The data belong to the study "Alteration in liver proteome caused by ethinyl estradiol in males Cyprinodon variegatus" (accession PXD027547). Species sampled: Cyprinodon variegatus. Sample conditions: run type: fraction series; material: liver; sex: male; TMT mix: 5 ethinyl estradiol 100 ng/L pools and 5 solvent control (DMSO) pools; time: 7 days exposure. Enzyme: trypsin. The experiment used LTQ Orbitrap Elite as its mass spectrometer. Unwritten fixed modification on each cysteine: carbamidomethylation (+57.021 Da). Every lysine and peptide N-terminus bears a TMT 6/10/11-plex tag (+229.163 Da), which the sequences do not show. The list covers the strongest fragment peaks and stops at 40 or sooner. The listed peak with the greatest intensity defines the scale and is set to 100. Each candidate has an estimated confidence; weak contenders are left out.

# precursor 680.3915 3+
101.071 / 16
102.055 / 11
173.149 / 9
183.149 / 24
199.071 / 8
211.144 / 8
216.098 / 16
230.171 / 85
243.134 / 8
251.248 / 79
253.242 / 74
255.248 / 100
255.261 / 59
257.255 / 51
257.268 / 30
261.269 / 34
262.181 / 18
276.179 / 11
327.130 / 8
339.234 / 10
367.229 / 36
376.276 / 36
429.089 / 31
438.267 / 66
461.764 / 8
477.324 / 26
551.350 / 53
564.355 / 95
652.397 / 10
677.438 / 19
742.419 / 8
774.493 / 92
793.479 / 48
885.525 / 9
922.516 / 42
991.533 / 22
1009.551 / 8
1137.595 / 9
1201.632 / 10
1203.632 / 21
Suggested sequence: HAIELESQQPISTK [0.99]
PTMs: only the fixed ones; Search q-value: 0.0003; Precursor neutral mass: 2038.153 Da; Residues the ladder does not order: E4-L5
Fragment assignments: 564.355: y3 | 774.493: y5 | 230.171: intact tag | 438.267: b2 | 551.350: b3 | 793.479: b5 | 922.516: b6 | 376.276: y1 | 367.229: b1 | 477.324: y2 | 183.149: internal PI-CO | 991.533: b7-H2O | 677.438: y4 | 101.071: immonium Q | 216.098: internal SQ | 102.055: immonium E | 276.179: b3++ | 339.234: a1 | 885.525: y6-NH3 | 243.134: internal IE | 1009.551: b7 | 461.764: b6++ | 211.144: internal PI